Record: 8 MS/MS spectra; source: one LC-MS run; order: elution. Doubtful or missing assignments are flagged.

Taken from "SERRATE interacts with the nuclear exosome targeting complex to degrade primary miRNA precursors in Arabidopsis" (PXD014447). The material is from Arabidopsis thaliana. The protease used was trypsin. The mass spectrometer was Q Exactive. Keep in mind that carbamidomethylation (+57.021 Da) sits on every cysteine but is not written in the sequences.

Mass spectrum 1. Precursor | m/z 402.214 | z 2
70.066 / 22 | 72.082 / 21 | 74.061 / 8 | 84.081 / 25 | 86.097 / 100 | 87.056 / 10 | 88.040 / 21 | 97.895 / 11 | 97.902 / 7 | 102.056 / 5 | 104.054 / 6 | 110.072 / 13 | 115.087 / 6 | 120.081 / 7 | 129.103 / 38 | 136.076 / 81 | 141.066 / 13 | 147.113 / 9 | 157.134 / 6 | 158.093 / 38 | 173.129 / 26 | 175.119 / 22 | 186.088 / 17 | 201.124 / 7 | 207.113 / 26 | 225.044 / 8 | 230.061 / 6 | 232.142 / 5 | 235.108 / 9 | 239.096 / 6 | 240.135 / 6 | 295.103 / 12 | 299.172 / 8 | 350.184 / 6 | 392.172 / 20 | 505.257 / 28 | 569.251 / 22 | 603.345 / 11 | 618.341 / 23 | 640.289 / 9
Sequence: NALLCGR [80%]
Neutral mass: 802.413 Da
Assigned peaks: {"y1+": 175.12, "y2+": 232.14, "y3+": 392.17, "y4+": 505.26, "y5+": 618.34, "b2+": 186.09, "b3+": 299.17, "a1+": 87.06, "a2+": 158.09, "imm. L/I": 86.10}

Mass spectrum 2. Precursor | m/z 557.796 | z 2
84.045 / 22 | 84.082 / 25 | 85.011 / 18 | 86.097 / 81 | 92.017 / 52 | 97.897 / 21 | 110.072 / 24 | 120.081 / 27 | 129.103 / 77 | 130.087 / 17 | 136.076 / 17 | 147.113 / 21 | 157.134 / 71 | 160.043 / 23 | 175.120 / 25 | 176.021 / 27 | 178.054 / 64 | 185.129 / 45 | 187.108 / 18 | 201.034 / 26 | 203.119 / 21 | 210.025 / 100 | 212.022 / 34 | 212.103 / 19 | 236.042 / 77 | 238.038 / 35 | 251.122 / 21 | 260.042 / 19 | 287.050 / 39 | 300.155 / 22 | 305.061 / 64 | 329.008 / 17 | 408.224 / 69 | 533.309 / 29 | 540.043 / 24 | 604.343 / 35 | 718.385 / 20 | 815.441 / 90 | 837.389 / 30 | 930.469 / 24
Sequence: ALDPNAAVTSR [99%]
PTMs: none; Neutral mass: 1113.577 Da
Assigned peaks: {"y1+": 175.12, "y5+": 533.31, "y6+": 604.34, "y7+": 718.39, "y8+": 815.44, "y8++": 408.22, "y9+": 930.47, "b2+": 185.13, "b3+": 300.16, "a2+": 157.13, "imm. L/I": 86.10}

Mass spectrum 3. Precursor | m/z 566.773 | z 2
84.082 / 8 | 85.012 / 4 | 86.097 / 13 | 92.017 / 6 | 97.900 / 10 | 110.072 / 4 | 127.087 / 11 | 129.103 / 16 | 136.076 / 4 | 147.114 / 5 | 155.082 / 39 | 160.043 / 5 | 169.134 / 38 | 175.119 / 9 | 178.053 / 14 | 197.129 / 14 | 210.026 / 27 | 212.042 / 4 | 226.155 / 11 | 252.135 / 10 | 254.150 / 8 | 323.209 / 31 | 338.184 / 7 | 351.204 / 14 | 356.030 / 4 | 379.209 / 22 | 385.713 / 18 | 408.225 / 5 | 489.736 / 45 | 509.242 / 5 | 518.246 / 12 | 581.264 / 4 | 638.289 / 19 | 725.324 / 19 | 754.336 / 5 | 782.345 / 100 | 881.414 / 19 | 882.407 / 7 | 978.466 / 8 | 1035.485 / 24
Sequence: PGPVGSGSDFGR [90%]
PTMs: none; Neutral mass: 1131.531 Da
Assigned peaks: {"y1+": 175.12, "y3+": 379.21, "y5+": 581.26, "y6+": 638.29, "y7+": 725.32, "y8+": 782.35, "y9+": 881.41, "y10+": 978.47, "y10++": 489.74, "y11+": 1035.49, "y11++": 518.25, "b2+": 155.08, "b3+": 252.14, "b4+": 351.20, "b5+": 408.23, "b9+": 754.34, "y11-H2O++": 509.24, "a2+": 127.09, "a4+": 323.21, "internal-PV-CO": 169.13, "internal-PV": 197.13, "internal-GPV": 254.15}

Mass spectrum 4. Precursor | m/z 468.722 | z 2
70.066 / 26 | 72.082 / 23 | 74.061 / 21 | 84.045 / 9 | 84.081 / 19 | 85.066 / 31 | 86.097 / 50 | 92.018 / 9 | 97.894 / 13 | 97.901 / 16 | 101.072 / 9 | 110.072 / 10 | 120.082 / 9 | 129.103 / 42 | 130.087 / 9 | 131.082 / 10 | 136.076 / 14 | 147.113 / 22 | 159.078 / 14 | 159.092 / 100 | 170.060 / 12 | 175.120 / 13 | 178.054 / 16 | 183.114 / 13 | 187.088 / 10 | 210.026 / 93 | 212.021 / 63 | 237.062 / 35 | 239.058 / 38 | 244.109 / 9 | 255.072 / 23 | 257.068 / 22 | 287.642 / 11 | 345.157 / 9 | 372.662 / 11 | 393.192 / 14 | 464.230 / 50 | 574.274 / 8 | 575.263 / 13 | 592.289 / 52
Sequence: TGWQAMSR [99%]
PTMs: none; Source protein: Expansin-A1 (EXPA1, Q9C554); Location: 192-199; Organism: Arabidopsis thaliana; Neutral mass: 935.429 Da
Assigned peaks: {"y1+": 175.12, "y3+": 393.19, "y4+": 464.23, "y5+": 592.29, "b2+": 159.08, "b3+": 345.16, "y5-H2O+": 574.27, "y5-NH3+": 575.26, "y5-H2O++": 287.64, "a1+": 74.06, "a2+": 131.08, "imm. Q-NH3": 84.05, "imm. Q": 101.07, "imm. W": 159.09}

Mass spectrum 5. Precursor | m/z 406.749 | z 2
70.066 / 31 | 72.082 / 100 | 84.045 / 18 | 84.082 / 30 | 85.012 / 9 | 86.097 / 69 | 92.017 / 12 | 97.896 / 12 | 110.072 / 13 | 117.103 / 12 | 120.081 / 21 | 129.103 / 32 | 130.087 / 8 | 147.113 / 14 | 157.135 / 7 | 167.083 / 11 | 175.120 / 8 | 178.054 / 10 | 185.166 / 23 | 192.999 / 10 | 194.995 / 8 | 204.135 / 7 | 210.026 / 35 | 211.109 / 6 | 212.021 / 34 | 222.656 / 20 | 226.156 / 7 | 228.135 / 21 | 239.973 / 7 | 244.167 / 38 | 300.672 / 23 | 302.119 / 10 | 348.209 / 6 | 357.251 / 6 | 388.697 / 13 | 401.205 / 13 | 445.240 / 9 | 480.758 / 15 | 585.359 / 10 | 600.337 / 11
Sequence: VQVEIPK [70%]
Neutral mass: 811.483 Da
Assigned peaks: {"y1+": 147.11, "y2+": 244.17, "y3+": 357.25, "y5+": 585.36, "b2+": 228.14, "y1-H2O+": 129.10, "y1-NH3+": 130.09, "y2-H2O+": 226.16, "y6-H2O++": 348.21, "b2-NH3+": 211.11, "imm. P": 70.07, "imm. V": 72.08, "imm. E-H2O": 84.05, "imm. K-NH3": 84.08, "imm. L/I": 86.10}

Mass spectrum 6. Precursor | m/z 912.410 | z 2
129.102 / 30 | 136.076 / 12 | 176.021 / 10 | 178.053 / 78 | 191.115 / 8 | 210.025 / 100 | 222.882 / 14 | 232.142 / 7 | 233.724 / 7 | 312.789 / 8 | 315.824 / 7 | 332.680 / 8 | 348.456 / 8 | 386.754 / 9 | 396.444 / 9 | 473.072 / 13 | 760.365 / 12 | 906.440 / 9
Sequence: no peptide assigned
Neutral mass: 1822.805 Da

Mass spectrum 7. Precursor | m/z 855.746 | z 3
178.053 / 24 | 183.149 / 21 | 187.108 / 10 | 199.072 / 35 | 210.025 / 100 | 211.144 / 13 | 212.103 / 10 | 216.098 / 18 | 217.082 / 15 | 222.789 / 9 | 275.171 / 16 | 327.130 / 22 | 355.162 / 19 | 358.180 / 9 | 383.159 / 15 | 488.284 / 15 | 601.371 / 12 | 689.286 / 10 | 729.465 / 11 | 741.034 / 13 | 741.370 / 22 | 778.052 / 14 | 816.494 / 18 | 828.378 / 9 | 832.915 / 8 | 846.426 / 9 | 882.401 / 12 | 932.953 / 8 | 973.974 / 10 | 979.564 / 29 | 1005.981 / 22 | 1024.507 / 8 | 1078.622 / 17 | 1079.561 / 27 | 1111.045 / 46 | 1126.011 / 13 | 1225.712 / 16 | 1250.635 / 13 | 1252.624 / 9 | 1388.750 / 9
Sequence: unassigned
Neutral mass: 2564.216 Da

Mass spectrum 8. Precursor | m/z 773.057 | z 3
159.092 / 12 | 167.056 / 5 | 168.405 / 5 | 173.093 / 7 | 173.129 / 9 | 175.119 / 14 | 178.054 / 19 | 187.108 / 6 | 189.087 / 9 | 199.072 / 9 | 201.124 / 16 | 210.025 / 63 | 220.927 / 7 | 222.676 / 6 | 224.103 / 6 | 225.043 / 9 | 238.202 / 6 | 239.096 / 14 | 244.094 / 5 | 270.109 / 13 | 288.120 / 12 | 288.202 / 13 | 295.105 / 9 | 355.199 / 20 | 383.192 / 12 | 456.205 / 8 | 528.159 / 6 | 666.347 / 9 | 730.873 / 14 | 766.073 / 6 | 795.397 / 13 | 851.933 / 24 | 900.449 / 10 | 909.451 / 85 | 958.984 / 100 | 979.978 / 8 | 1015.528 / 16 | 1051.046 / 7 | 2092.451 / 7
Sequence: ESAIVDLEETVESLRNEVER [90%]
PTMs: none; Neutral mass: 2316.149 Da
Assigned peaks: {"y1+": 175.12, "y11++": 666.35, "y12++": 730.87, "y13++": 795.40, "y14++": 851.93, "y15++": 909.45, "y16++": 958.98, "y17++": 1015.53, "y18++": 1051.05, "b3+": 288.12, "y15-H2O++": 900.45, "b2-H2O+": 199.07, "b3-H2O+": 270.11, "b4-H2O+": 383.19, "a2+": 189.09, "internal-TV-CO": 173.13, "internal-TV": 201.12, "internal-NE": 244.09}